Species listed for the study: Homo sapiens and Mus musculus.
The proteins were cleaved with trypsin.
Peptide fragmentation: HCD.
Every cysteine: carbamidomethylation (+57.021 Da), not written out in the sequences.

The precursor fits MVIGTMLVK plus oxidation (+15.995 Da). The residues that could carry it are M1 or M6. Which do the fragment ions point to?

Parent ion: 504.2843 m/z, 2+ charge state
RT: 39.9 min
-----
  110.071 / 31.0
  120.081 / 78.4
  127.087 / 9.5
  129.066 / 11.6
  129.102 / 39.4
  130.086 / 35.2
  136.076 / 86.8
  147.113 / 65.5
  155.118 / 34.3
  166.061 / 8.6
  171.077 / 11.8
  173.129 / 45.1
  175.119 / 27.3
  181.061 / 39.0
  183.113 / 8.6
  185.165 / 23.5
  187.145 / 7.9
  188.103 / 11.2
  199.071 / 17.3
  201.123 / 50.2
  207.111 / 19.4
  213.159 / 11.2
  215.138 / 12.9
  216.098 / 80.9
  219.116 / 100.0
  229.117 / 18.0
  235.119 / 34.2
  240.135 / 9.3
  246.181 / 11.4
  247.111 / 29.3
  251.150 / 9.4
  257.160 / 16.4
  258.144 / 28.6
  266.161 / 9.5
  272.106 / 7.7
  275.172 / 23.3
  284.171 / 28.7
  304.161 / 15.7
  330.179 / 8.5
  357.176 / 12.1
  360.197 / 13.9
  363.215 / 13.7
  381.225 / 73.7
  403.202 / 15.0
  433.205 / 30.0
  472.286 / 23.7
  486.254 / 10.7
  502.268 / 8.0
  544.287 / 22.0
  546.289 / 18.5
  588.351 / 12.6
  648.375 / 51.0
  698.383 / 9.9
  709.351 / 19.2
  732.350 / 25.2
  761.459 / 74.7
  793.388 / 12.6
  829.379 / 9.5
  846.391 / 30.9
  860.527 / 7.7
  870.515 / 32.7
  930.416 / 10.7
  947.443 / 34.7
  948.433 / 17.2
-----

There is a fit between b2 at 247.111, y6 at 648.375 and y7 at 761.459 and M1, and none between b2 at 247.111, y6 at 648.375 and y7 at 761.459 and M6. The residue carrying it is M1: M[Oxidation]VIGTMLVK.

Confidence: almost certain, 99%
Marked peaks:
m/z 219.116: a2
m/z 761.459: y7
m/z 147.113: y1
m/z 648.375: y6
m/z 129.102: y1-18
m/z 130.086: y1-17
m/z 247.111: b2
m/z 472.286: precursor-64^2+
m/z 403.202: internal IGTM
m/z 360.197: b3
m/z 246.181: y2
m/z 183.113: b2-64
m/z 860.527: y8